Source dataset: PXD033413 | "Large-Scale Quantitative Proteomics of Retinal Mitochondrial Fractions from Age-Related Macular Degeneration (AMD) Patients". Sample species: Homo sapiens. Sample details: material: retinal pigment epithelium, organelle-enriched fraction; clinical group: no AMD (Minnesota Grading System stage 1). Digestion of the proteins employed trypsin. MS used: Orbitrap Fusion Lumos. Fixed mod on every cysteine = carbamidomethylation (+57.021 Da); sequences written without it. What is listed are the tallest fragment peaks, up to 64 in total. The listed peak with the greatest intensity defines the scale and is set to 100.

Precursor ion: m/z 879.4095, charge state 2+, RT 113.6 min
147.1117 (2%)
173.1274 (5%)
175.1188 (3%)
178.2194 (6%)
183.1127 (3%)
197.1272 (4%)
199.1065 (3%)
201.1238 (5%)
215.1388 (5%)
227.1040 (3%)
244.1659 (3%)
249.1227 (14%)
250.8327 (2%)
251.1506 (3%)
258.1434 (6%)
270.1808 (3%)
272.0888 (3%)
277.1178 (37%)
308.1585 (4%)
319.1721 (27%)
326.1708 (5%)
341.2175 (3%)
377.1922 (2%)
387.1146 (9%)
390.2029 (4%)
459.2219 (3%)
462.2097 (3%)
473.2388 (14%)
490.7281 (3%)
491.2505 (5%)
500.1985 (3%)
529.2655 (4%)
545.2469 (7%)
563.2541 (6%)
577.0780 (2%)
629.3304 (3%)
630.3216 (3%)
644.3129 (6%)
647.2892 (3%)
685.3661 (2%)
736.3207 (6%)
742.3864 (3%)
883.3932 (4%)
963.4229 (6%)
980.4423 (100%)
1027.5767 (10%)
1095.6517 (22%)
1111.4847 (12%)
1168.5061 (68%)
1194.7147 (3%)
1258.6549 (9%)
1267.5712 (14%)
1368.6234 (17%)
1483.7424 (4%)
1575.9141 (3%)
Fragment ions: 175.12 [y1 +R]; 319.17 [y3 +GS]; 736.32 [y8]; 883.39 [y9 +F]; 980.44 [y10 +P]; 490.73 [y10++]; 1111.48 [y11 +M]; 1168.51 [y12 +G]; 1267.57 [y13 +V]; 1368.62 [y14 +T]; 277.12 [b2 +FE]; 390.20 [b3 +I]; 491.25 [b4 +T]; 963.42 [y10-NH3]; 473.24 [b4-H2O]; 629.33 [b6-H2O]; 249.12 [a2]; 173.13 [int(TV-CO)]; 183.11 [int(TV-H2O)]; 197.13 [int(IT-H2O)]; 201.12 [int(TV)]; 215.14 [int(IT)]; 258.14 [int(TVG)]
Best match: FEITVGMPFSSGADGSR
ID confidence: 0.99
Monoisotopic mass: 1756.8090 Da
Error: -2.6 ppm
Share of listed intensity explained: 71%
Cleavages seen: 10 of 16
Protein: Wolframin (WFS1, O76024)